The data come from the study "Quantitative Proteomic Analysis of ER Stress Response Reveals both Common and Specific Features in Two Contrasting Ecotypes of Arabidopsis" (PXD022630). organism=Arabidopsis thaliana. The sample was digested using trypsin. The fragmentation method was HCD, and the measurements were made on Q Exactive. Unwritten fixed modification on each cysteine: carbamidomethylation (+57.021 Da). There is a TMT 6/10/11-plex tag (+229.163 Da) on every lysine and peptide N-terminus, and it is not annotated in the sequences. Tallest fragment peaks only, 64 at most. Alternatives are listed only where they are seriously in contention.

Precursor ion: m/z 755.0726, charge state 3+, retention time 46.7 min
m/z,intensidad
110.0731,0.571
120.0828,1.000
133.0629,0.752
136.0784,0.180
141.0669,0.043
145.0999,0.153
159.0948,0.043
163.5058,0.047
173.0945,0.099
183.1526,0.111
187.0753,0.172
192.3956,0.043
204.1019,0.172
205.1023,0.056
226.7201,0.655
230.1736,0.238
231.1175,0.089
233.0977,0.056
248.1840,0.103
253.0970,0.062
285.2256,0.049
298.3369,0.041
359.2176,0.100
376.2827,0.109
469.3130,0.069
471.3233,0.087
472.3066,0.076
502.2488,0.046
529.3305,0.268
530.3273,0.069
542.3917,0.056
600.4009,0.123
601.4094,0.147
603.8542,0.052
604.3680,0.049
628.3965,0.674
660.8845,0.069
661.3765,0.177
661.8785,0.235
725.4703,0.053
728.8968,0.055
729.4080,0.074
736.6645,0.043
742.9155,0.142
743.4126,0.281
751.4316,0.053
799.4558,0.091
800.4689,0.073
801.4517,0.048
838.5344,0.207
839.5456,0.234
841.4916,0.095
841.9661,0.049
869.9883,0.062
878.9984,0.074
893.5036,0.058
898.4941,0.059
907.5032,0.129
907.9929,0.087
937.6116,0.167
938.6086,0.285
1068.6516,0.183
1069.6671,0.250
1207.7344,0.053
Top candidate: ELGVPIVMHDYLTGGFTAN [confident, 99%]
PTMs: only the fixed ones | Molecular formula: C100[13C]4H160N23[15N]O30S | Share of listed intensity explained: 55% | Bond coverage: 10 of 18 | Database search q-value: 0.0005 | Peptide ends: one end was not made by the enzyme | Order taken from the database: P5-I6, H9-D10, Y11-T17
Ion assignments: 110.0731: immonium H, 120.0828: immonium F, 133.0629: y1, 136.0784: immonium Y, 145.0999: int(TA-CO), 173.0945: int(TA), 187.0753: y2-NH3, 204.1019: y2, 205.1023: int(GF), 230.1736: whole tag, 231.1175: int(VM), 253.0970: int(HD), 359.2176: b1, 472.3066: b2, 529.3305: b3, 530.3273: b3 iso1, 600.4009: a4, 628.3965: b4, 660.8845: b10 2+, 838.5344: b6, 937.6116: b7, 1068.6516: b8